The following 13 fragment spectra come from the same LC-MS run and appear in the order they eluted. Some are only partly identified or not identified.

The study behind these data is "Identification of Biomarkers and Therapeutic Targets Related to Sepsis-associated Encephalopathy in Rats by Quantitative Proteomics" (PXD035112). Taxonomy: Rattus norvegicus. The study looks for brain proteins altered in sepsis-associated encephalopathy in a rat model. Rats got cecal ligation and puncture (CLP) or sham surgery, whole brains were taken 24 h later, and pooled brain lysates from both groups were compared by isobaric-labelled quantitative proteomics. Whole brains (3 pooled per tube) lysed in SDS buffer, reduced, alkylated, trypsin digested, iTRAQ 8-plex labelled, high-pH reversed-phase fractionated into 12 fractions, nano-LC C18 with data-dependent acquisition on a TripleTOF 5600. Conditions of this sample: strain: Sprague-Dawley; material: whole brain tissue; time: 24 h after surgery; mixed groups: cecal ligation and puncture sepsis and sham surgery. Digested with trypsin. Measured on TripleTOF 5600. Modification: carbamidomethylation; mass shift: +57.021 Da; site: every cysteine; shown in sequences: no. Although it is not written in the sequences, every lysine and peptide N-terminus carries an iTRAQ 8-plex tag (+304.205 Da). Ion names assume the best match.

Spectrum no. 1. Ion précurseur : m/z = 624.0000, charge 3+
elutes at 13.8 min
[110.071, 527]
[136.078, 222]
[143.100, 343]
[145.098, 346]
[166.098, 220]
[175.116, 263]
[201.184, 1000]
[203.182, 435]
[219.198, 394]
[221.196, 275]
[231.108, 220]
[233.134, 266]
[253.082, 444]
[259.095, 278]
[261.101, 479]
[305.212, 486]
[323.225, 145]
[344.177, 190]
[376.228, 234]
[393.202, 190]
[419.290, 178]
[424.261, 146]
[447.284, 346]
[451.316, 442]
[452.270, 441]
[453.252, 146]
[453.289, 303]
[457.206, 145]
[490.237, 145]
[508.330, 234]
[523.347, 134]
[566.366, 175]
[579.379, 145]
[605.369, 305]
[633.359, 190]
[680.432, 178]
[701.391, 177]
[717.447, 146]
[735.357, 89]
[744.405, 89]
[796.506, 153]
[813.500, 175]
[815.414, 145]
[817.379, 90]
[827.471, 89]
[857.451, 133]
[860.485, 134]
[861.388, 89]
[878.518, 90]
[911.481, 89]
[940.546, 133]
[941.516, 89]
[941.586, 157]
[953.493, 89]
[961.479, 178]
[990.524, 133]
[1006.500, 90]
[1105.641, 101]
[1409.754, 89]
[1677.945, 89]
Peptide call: no reliable match

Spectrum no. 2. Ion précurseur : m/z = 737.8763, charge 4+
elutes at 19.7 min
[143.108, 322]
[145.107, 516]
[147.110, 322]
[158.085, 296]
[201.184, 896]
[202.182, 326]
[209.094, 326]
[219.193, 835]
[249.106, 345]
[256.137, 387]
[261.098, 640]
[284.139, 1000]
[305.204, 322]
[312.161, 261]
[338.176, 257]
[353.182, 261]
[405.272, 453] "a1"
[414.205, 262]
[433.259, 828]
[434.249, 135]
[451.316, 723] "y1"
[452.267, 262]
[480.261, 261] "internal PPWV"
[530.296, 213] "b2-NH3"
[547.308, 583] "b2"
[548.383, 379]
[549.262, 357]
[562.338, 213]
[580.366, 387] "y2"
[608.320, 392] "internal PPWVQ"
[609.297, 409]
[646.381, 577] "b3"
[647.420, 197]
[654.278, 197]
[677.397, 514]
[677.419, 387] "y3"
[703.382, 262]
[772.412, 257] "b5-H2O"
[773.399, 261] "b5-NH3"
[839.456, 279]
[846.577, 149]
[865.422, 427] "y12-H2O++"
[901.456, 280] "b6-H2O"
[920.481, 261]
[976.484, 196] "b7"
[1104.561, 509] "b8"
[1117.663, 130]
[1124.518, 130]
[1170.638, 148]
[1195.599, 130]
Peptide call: QNVGSEGQPPWVQEQDSTPEK (highly likely, 90%)
Modified residues: only the fixed ones
Calculated monoisotopic mass: 2947.4773 Da
Explained intensity: 32%
Backbone bonds with an ion: 7 of 20
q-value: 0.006
Stretches of unproven order: Q1-N2, G4-G7, P9-T18

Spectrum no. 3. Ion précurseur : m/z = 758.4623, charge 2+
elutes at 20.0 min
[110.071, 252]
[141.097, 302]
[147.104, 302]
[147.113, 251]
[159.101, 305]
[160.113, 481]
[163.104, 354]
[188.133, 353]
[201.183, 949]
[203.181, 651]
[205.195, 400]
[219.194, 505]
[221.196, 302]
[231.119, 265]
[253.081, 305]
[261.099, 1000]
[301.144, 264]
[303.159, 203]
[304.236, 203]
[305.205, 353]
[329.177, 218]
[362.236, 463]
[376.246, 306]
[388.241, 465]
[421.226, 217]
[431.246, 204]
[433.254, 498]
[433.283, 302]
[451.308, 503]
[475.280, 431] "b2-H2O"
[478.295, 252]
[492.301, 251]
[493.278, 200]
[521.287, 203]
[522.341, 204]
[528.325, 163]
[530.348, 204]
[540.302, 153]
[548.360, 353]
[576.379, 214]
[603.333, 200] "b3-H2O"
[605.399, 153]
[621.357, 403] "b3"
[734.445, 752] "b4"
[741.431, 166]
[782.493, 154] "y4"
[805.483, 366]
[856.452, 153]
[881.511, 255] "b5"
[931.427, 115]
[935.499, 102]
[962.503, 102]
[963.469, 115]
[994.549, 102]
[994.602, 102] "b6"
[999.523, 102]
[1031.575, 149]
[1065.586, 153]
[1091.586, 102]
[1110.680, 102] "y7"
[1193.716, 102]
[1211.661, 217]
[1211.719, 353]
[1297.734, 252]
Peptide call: TSQIFLAK (about even, 55%) / something unlisted (about even, 45%)

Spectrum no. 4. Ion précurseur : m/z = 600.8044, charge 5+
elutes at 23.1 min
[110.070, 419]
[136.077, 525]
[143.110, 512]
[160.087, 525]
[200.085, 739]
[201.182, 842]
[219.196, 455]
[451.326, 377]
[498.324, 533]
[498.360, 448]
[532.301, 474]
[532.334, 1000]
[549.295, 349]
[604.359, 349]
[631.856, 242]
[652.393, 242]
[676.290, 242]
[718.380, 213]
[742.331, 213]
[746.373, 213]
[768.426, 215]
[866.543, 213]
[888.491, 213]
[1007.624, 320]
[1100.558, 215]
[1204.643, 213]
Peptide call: none found

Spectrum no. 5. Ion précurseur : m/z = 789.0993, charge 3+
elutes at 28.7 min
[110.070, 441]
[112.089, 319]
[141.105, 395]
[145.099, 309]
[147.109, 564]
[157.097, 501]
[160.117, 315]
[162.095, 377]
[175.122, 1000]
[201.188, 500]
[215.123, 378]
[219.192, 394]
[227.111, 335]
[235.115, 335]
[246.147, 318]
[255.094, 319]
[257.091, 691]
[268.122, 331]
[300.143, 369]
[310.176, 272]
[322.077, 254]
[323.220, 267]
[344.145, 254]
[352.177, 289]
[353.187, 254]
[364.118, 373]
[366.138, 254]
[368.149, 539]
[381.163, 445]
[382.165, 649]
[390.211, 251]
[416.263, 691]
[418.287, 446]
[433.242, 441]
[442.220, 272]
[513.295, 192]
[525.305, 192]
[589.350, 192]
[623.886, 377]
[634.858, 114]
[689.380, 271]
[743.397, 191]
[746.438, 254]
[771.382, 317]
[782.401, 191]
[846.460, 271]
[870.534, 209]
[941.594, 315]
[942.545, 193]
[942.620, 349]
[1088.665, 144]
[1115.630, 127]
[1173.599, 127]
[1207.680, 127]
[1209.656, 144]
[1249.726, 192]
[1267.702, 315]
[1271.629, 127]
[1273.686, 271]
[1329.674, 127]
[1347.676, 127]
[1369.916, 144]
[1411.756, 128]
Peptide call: no reliable match

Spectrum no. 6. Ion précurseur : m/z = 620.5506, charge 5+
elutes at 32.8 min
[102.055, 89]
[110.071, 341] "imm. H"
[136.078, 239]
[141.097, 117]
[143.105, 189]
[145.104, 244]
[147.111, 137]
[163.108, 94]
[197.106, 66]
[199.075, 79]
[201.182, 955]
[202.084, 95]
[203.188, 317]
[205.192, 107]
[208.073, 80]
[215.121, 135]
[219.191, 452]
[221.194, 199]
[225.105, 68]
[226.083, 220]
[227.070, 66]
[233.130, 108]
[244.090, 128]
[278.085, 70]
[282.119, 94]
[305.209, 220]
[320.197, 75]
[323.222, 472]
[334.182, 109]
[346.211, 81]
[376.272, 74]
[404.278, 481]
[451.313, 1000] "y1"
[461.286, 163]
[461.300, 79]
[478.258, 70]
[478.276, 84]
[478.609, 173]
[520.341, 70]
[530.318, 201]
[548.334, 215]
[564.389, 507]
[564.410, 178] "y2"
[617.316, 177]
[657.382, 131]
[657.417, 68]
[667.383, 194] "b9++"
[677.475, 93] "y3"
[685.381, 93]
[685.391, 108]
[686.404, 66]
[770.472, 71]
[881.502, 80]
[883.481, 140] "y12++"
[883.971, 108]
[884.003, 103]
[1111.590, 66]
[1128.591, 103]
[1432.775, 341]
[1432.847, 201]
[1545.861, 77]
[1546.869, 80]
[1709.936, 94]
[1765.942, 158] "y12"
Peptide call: DASILLRIM[Oxidation]TSSSCHRLCLLK (about even, 50%) / something unlisted (about even, 50%)

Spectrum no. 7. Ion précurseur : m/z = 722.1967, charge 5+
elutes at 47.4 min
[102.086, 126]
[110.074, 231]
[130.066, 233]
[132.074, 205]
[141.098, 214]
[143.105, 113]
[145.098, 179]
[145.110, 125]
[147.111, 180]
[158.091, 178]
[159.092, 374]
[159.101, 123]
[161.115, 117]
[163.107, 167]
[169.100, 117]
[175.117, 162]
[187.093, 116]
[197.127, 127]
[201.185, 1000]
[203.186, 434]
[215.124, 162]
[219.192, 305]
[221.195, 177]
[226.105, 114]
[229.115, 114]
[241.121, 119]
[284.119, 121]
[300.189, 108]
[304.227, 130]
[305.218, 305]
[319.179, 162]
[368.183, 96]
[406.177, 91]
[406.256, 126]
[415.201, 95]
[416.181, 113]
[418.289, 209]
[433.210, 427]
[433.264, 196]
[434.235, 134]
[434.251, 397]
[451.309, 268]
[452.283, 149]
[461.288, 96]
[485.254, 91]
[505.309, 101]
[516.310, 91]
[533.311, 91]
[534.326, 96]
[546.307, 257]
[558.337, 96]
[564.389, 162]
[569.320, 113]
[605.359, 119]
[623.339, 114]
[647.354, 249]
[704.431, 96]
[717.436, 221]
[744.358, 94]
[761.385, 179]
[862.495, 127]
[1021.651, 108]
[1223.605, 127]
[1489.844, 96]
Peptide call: no reliable match

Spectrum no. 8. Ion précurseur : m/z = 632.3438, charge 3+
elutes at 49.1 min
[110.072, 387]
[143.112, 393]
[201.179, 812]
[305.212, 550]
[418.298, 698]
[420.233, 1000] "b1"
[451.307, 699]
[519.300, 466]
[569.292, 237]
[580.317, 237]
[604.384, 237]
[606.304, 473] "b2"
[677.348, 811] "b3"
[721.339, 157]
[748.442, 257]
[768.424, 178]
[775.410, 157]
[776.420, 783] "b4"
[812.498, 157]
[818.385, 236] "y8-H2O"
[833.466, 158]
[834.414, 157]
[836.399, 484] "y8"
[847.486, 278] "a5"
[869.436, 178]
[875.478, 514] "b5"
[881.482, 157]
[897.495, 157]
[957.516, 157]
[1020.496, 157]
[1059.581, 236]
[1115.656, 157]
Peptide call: DWAVVLADTTVTSGR (highly likely, 90%)
Modified residues: only the fixed ones
Calculated monoisotopic mass: 1894.0103 Da
Explained intensity: 39%
Backbone bonds with an ion: 6 of 14
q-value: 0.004
Stretches of unproven order: L6-A7, D8-R15

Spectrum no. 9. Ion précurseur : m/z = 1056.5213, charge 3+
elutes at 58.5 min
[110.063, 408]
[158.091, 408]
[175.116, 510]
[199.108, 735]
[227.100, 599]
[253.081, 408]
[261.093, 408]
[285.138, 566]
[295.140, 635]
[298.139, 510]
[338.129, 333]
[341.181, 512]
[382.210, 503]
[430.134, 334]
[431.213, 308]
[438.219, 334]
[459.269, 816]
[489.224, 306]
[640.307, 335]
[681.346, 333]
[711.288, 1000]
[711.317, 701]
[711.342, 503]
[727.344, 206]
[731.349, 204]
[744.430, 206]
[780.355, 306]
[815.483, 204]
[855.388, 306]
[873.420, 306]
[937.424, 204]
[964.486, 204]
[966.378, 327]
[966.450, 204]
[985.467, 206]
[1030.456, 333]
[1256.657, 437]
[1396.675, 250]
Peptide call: unassigned

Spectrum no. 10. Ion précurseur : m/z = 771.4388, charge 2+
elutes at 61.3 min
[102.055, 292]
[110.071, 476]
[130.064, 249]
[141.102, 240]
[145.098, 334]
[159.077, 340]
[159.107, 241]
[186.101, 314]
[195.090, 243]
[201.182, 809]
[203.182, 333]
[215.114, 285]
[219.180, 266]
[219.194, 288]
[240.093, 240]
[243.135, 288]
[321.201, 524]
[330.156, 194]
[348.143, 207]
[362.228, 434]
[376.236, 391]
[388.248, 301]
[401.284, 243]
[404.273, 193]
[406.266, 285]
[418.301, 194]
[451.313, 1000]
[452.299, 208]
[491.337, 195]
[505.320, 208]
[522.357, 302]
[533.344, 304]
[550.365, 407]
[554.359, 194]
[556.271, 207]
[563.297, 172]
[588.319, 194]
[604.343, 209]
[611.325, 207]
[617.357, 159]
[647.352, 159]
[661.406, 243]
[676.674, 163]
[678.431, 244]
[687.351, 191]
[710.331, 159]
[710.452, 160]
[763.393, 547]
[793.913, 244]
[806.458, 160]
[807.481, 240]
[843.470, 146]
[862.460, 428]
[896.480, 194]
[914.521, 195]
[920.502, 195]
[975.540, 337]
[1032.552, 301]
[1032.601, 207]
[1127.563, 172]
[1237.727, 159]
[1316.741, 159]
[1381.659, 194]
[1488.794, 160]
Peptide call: not identified

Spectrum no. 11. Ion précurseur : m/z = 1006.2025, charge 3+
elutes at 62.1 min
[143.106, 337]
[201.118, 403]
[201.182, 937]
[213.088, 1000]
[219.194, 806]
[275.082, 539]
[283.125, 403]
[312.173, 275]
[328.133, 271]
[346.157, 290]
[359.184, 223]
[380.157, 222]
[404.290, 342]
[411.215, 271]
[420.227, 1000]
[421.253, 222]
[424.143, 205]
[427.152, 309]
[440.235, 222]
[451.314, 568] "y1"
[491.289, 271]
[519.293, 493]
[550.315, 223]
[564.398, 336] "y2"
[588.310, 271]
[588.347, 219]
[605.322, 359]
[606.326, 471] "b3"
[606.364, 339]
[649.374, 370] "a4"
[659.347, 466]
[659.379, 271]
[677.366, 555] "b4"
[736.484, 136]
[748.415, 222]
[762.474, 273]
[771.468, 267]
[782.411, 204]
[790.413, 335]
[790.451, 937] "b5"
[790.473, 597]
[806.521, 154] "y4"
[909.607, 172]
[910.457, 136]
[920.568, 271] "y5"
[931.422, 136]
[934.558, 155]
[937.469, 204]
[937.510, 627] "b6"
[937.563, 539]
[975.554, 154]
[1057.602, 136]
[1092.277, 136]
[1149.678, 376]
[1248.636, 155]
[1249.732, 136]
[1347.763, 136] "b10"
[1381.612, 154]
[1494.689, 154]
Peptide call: DVSALFPDVVNCMQTDNLELK (highly likely, 90%)
Modified residues: only the fixed ones
Calculated monoisotopic mass: 3015.5507 Da
Explained intensity: 22%
Backbone bonds with an ion: 9 of 20
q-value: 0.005
Stretches of unproven order: D1-S3, P7-V10, N11-D16, L18-E19

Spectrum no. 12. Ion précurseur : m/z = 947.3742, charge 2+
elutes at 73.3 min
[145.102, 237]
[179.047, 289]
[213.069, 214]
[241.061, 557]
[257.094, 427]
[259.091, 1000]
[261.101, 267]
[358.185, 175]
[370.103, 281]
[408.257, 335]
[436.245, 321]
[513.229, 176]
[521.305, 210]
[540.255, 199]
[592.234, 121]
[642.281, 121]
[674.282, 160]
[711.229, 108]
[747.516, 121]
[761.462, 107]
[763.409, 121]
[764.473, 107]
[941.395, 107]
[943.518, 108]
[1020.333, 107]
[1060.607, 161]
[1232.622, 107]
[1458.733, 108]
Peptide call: no confident match

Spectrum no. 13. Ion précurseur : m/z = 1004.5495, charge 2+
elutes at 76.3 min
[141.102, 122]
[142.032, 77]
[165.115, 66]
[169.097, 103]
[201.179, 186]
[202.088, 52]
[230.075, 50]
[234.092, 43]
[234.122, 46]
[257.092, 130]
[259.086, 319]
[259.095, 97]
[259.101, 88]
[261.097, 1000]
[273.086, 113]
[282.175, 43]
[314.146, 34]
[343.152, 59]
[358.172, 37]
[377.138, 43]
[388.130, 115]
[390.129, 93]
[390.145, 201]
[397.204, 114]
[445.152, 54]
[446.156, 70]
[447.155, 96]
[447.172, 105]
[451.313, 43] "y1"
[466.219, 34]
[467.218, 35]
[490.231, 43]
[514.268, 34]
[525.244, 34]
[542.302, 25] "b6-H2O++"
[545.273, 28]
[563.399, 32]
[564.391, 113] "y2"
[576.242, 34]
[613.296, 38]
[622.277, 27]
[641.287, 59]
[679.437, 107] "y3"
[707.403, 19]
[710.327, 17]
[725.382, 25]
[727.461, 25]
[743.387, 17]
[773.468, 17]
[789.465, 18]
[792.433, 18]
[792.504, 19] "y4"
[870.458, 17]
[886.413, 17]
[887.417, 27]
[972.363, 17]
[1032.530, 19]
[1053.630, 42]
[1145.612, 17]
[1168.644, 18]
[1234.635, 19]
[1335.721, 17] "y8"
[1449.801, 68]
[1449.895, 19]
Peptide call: RDPWELDLDIK (less likely, 35%) / something unlisted (more likely than not, 65%)